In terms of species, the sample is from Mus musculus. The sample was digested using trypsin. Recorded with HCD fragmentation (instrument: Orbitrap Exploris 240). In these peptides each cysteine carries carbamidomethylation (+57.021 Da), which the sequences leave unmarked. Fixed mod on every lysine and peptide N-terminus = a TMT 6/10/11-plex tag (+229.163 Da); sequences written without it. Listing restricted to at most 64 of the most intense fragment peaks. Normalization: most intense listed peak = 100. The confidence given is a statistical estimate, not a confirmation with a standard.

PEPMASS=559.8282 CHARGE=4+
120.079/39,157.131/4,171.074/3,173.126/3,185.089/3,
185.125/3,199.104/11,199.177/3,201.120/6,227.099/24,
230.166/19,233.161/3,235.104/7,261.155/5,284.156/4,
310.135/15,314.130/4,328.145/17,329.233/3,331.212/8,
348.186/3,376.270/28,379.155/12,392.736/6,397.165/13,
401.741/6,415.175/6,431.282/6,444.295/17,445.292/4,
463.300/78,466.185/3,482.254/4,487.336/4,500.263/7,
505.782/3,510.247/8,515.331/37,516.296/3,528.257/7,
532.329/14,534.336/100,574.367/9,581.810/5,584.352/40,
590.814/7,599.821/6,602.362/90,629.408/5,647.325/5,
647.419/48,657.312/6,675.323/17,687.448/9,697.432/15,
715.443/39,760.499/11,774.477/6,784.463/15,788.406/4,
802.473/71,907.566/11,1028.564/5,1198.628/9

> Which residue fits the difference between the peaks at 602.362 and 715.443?
Gap: 113.081 | Match: leucine or isoleucine (L/I) | Residue mass: 113.084

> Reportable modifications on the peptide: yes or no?
No modifications to list.

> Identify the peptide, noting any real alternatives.
TLASLSPETSLFIIASK [firm, 99%]

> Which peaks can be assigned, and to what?
120.079  F immonium
157.131  int. LA-28
173.126  int. SL-28
185.089  int. SP
185.125  int. LA
199.104  int. PE-28
201.120  int. SL
227.099  int. PE
230.166  tag ion
233.161  int. LF-28
261.155  int. LF
310.135  int. PET-18
314.130  int. SPE
328.145  int. PET
331.212  b1
348.186  int. SLF
376.270  y1
415.175  int. SPET
444.295  b2
445.292  y2-18
463.300  y2
487.336  a3
515.331  b3
528.257  int. PETSL
534.336  y3
574.367  a4
584.352  b4-18
602.362  b4
629.408  y4-18
647.419  y4
675.323  int. PETSLF
687.448  a5
697.432  b5-18
715.443  b5
760.499  y5
774.477  a6
784.463  b6-18
802.473  b6
907.566  y6
1028.564  b8
1198.628  b10-18

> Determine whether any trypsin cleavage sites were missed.
No.

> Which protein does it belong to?
Glucose-6-phosphate isomerase (Gpi, P06745), residues 195 to 211; it is shared, with other genes numbering 1.